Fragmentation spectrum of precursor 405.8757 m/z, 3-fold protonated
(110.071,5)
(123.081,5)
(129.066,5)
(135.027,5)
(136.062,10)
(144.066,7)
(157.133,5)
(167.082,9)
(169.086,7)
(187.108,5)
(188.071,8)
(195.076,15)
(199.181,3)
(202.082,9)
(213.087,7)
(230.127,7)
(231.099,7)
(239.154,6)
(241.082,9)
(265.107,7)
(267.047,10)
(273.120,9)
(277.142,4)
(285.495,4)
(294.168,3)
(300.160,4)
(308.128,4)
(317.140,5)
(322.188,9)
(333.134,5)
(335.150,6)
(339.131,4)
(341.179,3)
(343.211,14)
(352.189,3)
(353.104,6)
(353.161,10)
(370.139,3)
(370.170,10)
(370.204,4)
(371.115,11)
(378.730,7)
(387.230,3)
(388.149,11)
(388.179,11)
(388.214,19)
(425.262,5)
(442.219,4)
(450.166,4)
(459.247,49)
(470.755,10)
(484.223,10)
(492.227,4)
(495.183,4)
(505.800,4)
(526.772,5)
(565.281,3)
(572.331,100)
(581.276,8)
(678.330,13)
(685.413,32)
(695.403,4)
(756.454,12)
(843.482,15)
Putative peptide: EENSAILHRF, high, 99%
Modifications: none | Formula: C53H82N16O17 | Intensity explained: 49% | Protein match: Inactive histone-lysine N-methyltransferase 2E (KMT2E, Q8IZD2) | Precursor neutral mass: 1214.605 Da | Order taken from the database: E1-N3, R9-F10
Fragment matches:
* 110.071 = imm. H
* 202.082 = int NS
* 230.127 = y3^2
* 231.099 = a2
* 241.082 = b2-18
* 273.120 = int NSA
* 294.168 = int HR
* 322.188 = y2
* 343.211 = y5^2
* 378.730 = y6^2
* 442.219 = y3-17
* 459.247 = y3
* 470.755 = y8-17^2
* 572.331 = y4
* 685.413 = y5
* 756.454 = y6
* 843.482 = y7

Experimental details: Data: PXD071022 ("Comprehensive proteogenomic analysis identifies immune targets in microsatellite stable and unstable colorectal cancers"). Sampled organism(s): Homo sapiens. Sample details: material: primary tumor tissue (rectum); clinical group: rectum adenocarcinoma; extract: HLA class I peptides (W6/32 immunoprecipitation). Measurement was carried out with no protease digestion. Measurements were performed with Orbitrap Ascend as the instrument.